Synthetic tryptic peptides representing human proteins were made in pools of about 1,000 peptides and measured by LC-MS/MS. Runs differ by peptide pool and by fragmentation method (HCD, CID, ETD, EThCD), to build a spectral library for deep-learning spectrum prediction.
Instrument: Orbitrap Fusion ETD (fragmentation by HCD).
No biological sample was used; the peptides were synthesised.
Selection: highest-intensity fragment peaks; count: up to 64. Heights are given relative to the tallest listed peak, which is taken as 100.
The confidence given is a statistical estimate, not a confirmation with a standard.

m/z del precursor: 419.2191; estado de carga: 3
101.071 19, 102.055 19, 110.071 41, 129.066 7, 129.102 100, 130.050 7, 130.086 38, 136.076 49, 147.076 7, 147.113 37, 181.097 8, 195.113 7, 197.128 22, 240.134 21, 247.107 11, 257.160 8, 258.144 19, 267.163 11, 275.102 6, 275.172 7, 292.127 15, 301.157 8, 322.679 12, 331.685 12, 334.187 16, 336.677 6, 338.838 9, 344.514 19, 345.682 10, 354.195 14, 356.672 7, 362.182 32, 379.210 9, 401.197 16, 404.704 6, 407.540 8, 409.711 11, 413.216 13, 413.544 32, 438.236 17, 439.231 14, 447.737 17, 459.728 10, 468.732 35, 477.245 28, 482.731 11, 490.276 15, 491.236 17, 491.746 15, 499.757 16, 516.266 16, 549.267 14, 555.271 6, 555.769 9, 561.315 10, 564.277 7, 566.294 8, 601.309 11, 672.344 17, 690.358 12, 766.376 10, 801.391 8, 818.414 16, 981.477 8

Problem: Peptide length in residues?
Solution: Its length is 10 residues.

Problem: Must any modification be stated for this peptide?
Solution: Yes, namely cyclisation to pyroglutamate on the N-terminus.

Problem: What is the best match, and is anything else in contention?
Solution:
* (-17.03)-QLHKAEQYQK	0.99

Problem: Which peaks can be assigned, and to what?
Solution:
m/z 101.071: Q immonium
m/z 102.055: E immonium
m/z 110.071: H immonium
m/z 129.102: y1-H2O
m/z 130.086: y1-NH3
m/z 136.076: Y immonium
m/z 147.113: y1
m/z 197.128: a2
m/z 257.160: y2-H2O
m/z 258.144: y2-NH3
m/z 275.172: y2
m/z 292.127: internal-QY
m/z 334.187: a3
m/z 336.677: b6-H2O++
m/z 344.514: y8+++
m/z 345.682: b6++
m/z 362.182: b3
m/z 401.197: b7-NH3++
m/z 409.711: b7++
m/z 413.216: precursor-H2O+++
m/z 413.544: precursor-NH3+++
m/z 438.236: y3
m/z 447.737: y7++
m/z 482.731: b8-NH3++
m/z 490.276: b4
m/z 491.236: b8++
m/z 491.746: b8++ 13C
m/z 516.266: y8++
m/z 549.267: y4-NH3
m/z 555.271: b9++
m/z 561.315: b5
m/z 566.294: y4
m/z 672.344: b6-H2O
m/z 690.358: b6
m/z 766.376: y6
m/z 801.391: b7-NH3
m/z 818.414: b7
m/z 981.477: b8